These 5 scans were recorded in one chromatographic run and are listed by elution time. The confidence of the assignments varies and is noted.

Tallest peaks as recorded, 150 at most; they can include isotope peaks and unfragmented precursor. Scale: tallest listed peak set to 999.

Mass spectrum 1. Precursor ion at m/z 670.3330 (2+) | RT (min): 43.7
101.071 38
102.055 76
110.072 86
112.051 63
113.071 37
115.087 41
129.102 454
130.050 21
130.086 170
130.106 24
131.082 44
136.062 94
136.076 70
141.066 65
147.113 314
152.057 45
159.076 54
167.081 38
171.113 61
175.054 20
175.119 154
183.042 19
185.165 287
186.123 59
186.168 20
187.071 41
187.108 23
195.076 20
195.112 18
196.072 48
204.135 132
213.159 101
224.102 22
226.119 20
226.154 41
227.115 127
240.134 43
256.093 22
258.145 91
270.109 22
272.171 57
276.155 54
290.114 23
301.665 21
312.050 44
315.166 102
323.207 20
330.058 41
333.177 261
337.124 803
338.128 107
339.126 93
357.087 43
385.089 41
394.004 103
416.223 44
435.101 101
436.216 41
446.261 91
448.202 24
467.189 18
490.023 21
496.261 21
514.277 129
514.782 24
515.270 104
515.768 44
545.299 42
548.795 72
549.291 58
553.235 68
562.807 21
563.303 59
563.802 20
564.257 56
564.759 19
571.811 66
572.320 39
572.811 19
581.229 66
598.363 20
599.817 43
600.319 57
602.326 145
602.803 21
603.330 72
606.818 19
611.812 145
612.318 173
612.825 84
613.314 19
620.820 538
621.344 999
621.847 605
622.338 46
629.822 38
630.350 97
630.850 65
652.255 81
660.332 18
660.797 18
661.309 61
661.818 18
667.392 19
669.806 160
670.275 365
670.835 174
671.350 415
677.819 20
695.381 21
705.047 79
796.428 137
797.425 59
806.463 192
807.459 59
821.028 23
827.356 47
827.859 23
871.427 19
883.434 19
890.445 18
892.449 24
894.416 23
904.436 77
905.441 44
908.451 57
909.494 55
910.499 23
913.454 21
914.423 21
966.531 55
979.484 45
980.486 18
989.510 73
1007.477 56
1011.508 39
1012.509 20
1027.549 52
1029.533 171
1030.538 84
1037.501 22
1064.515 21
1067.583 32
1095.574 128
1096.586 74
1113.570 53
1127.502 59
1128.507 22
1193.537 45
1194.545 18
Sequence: VITQRS(ph)EIGEK
Match probability: 55%
Alternatives: VIT(ph)QRSEIGEK (40%)
Identified fragments for the leading candidate:
147.11  y1
276.16  y2
333.18  y3
446.26  y4
1127.50  y9
564.26  y9^2+
213.16  b2
598.36  b5
1064.52  b9
129.10  y1-18
130.09  y1-17
258.15  y2-18
315.17  y3-18
1029.53  y9-98
515.27  y9-98^2+
571.81  y10-98^2+
667.39  b6-98
796.43  b7-98
966.53  b9-98
1095.57  b10-98
185.17  a2
621.34  parent-98^2+
101.07  Q immonium
102.06  E immonium
130.11  y1-18 isotope
186.17  a2 isotope
515.77  y9-98^2+ isotope
564.76  y9^2+ isotope
621.85  parent-98^2+ isotope
797.43  b7-98 isotope
1030.54  y9-98 isotope
1096.59  b10-98 isotope
1128.51  y9 isotope

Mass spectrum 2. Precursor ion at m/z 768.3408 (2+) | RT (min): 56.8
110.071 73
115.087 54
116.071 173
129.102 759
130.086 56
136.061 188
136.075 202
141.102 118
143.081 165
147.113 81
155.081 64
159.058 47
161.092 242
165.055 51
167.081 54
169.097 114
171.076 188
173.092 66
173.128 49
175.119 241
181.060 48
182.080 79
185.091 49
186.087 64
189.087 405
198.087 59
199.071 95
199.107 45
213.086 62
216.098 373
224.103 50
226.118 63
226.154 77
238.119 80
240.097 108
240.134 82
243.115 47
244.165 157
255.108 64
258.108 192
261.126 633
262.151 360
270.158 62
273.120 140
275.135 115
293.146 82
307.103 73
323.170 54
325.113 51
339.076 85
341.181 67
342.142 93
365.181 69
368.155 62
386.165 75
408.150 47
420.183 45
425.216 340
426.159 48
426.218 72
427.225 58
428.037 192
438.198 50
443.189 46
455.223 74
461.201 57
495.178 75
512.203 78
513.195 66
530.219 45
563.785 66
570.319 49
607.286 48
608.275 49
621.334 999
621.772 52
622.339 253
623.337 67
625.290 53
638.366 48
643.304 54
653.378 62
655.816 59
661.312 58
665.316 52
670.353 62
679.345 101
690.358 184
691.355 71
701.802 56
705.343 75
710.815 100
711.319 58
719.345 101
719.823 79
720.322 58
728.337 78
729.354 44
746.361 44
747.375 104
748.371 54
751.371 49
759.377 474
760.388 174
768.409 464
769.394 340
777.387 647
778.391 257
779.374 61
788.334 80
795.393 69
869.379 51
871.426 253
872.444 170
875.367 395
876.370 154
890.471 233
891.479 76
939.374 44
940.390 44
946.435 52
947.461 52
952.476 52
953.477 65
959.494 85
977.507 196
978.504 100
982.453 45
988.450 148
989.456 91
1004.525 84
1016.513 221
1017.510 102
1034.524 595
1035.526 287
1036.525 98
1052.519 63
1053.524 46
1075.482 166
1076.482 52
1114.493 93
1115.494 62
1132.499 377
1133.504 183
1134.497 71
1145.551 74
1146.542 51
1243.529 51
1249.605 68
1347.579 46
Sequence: STSQGSISS(ph)PVYSR
Match probability: 99%
Alternatives: none in contention
Chemical formula: C60H99N18O27P; Matched intensity: 48%
Identified fragments:
175.12  y1
262.15  y2
425.22  y3
621.33  y5
788.33  y6
875.37  y7
988.45  y8
1075.48  y9
1132.50  y10
189.09  b2
461.20  b5
661.31  b7
690.36  y6-98
777.39  y7-98
890.47  y8-98
977.51  y9-98
1034.52  y10-98
1114.49  y10-18
1243.53  y11-17
1249.61  y12-98
171.08  b2-18
258.11  b3-18
386.17  b4-18
443.19  b5-18
530.22  b6-18
643.30  b7-18
161.09  a2
719.35  parent-98^2+
186.09  internal QG
198.09  internal SQ-18
216.10  internal SQ
255.11  internal SQG-18
273.12  internal SQG
136.08  Y immonium
426.22  y3 isotope
622.34  y5 isotope
623.34  y5 2nd isotope
691.36  y6-98 isotope
778.39  y7-98 isotope
876.37  y7 isotope
891.48  y8-98 isotope
978.50  y9-98 isotope
989.46  y8 isotope
1035.53  y10-98 isotope
1036.53  y10-98 2nd isotope
1076.48  y9 isotope
1115.49  y10-18 isotope
1133.50  y10 isotope

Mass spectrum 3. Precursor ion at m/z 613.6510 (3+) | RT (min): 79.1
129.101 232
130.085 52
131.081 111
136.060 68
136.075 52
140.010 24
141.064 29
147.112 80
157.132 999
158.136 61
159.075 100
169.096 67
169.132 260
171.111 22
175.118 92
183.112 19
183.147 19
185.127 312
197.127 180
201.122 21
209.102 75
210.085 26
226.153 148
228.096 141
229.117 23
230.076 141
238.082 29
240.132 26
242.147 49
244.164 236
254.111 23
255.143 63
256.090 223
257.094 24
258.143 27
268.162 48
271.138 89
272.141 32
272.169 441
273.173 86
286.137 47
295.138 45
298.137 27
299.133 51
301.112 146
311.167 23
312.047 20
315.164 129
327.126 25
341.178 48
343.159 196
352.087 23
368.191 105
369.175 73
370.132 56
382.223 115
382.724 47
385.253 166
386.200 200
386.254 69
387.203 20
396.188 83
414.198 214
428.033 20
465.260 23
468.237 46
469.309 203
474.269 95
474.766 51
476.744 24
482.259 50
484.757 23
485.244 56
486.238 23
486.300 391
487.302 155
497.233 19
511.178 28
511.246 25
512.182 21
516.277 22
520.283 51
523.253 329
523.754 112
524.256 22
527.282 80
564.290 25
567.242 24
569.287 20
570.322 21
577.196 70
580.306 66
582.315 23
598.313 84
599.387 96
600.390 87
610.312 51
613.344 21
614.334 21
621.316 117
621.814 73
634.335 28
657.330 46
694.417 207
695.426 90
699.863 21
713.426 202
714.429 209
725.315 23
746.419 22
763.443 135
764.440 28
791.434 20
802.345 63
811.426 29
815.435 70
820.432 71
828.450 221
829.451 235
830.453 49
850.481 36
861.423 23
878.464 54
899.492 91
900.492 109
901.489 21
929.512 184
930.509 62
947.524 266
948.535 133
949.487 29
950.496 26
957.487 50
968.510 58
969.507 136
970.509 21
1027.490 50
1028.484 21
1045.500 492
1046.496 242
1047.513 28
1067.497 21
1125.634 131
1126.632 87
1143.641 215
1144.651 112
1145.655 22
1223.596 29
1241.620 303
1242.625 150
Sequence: ALGGDLAPVPSS(ph)PQPKPK
Match probability: 99%
Alternatives: none in contention
Chemical formula: C79H132N21O27P; Matched intensity: 54%
Identified fragments:
147.11  y1
244.16  y2
469.31  y4
694.42  y6
861.42  y7
1045.50  y9
523.25  y9^2+
1241.62  y11
621.32  y11^2+
185.13  b2
242.15  b3
414.20  b5
527.28  b6
598.31  b7
129.10  y1-18
130.09  y1-17
226.15  y2-18
763.44  y7-98
382.22  y7-98^2+
850.48  y8-98
947.52  y9-98
1027.49  y9-18
474.27  y9-98^2+
1143.64  y11-98
1223.60  y11-18
396.19  b5-18
580.31  b7-18
157.13  a2
386.20  a5
570.32  a7
169.10  internal AP
169.13  internal PV-28
171.11  internal LG
197.13  internal PV
201.12  internal DL-28
229.12  internal DL
230.08  internal GGD
268.16  internal APV
286.14  internal GDL
343.16  internal LGGD
352.09  internal PSS(ph)
577.20  internal PSS(ph)PQ
158.14  a2 isotope
382.72  y7-98^2+ isotope
387.20  a5 isotope
474.77  y9-98^2+ isotope
523.75  y9^2+ isotope
524.26  y9^2+ 2nd isotope
621.81  y11^2+ isotope
695.43  y6 isotope
764.44  y7-98 isotope
948.54  y9-98 isotope
1046.50  y9 isotope
1144.65  y11-98 isotope
1145.66  y11-98 2nd isotope
1242.63  y11 isotope

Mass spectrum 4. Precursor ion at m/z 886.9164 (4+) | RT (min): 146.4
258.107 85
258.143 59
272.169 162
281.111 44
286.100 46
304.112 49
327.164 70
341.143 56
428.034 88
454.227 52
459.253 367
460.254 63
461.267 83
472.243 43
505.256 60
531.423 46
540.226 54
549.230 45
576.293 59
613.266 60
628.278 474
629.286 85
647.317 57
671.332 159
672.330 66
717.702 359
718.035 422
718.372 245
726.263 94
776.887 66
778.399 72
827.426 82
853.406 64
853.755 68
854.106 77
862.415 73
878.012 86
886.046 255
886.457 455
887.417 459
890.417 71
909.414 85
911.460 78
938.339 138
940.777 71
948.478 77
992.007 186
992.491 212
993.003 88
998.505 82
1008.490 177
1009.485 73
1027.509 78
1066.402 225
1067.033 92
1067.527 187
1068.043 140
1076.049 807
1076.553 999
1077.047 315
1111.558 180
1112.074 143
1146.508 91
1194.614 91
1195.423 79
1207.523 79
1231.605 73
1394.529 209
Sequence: (ac)-MNRTT(ph)PDQEQAPASGPVWERPWSVEEIRR
Match probability: 70%
Alternatives: (ac)-MNRT(ph)TPDQEQAPASGPVWERPWSVEEIRR (20%)
Identified fragments for the leading candidate:
948.48  y15^2+
992.01  y16^2+
1027.51  y17^2+
1076.05  y18^2+
717.70  y18^3+
1111.56  y19^2+
726.26  b5
938.34  b7
1066.40  b8
1195.42  b9
1394.53  b11
911.46  y14-17^2+
1067.03  y18-18^2+
1067.53  y18-17^2+
1231.61  y21-17^2+
628.28  b5-98
549.23  b9-98^2+
613.27  b10-98^2+
862.42  parent-98^4+
258.11  internal QE
327.16  internal APAS
341.14  internal PDQ
629.29  b5-98 isotope
718.04  y18^3+ isotope
718.37  y18^3+ 2nd isotope
1076.55  y18^2+ isotope
1077.05  y18^2+ 2nd isotope

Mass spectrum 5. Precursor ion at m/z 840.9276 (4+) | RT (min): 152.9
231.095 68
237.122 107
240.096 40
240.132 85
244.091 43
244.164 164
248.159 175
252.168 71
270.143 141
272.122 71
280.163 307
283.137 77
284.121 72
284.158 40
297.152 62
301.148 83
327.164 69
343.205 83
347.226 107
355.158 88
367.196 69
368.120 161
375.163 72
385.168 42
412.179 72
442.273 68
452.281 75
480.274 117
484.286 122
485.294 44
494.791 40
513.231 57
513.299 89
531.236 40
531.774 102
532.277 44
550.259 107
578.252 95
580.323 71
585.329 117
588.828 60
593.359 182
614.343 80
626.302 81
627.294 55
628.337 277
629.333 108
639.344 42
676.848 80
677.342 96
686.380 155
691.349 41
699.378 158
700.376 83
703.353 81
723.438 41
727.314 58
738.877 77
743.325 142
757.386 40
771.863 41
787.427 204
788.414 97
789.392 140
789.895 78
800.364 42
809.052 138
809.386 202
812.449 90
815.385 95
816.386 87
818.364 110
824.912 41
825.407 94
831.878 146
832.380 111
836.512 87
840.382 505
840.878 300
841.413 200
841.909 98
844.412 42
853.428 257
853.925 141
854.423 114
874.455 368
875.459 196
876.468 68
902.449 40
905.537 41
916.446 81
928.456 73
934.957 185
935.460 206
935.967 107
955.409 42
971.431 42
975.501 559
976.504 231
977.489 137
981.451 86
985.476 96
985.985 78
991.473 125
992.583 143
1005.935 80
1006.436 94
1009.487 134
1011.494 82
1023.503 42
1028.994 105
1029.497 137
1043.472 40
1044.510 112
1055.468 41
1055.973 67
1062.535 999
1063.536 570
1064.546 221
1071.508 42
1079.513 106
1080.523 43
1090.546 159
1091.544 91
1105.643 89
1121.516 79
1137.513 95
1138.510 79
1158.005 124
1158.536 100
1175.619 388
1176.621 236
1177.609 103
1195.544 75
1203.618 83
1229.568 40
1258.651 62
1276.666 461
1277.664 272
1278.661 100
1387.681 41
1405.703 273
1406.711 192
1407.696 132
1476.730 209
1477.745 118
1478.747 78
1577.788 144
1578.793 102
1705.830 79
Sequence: SLS(ph)PIIGKDVLTSTYGATAETLSTSTTTHVTK
Match probability: 95%
Alternatives: S(ph)LSPIIGKDVLTSTYGATAETLSTSTTTHVTK (5%)
Chemical formula: C142H239N36O55P; Matched intensity: 59%
Identified fragments for the leading candidate:
248.16  y2
347.23  y3
484.29  y4
585.33  y5
686.38  y6
787.43  y7
874.46  y8
975.50  y9
1062.54  y10
531.77  y10^2+
1175.62  y11
1276.67  y12
1405.70  y13
703.35  y13^2+
1476.73  y14
738.88  y14^2+
1577.79  y15
789.39  y15^2+
824.91  y16^2+
1705.83  y17
853.43  y17^2+
934.96  y18^2+
985.48  y19^2+
1028.99  y20^2+
1079.51  y21^2+
928.46  y27^3+
368.12  b3
578.25  b5
691.35  b6
991.47  b9
1090.55  b10
1203.62  b11
284.16  y5-18^2+
1044.51  y10-18
1258.65  y12-18
1387.68  y13-18
844.41  y17-18^2+
270.14  b3-98
367.20  b4-98
480.27  b5-98
593.36  b6-98
992.58  b10-98
1105.64  b11-98
550.26  a5
231.10  internal ET
301.15  internal GKD
485.29  y4 isotope
532.28  y10^2+ isotope
789.90  y15^2+ isotope
853.93  y17^2+ isotope
854.42  y17^2+ 2nd isotope
875.46  y8 isotope
876.47  y8 2nd isotope
935.46  y18^2+ isotope
935.97  y18^2+ 2nd isotope
976.50  y9 isotope
985.99  y19^2+ isotope
1029.50  y20^2+ isotope
1063.54  y10 isotope
1064.55  y10 2nd isotope
1091.54  b10 isotope
1176.62  y11 isotope
1277.66  y12 isotope
1278.66  y12 2nd isotope
1406.71  y13 isotope
1477.75  y14 isotope
1478.75  y14 2nd isotope
1578.79  y15 isotope

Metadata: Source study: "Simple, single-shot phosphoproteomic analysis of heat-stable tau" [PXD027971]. Species in the dataset: Macaca mulatta and Rattus norvegicus. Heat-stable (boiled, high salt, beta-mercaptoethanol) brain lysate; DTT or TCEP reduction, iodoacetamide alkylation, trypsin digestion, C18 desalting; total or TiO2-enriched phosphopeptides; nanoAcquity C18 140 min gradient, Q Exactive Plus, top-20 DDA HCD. Experimental condition: material: dorsolateral prefrontal cortex; time: 25.3 years of age; age group: aged; extract: heat-stable fraction, TiO2 phosphopeptide enrichment. Peptides were generated by digestion with trypsin.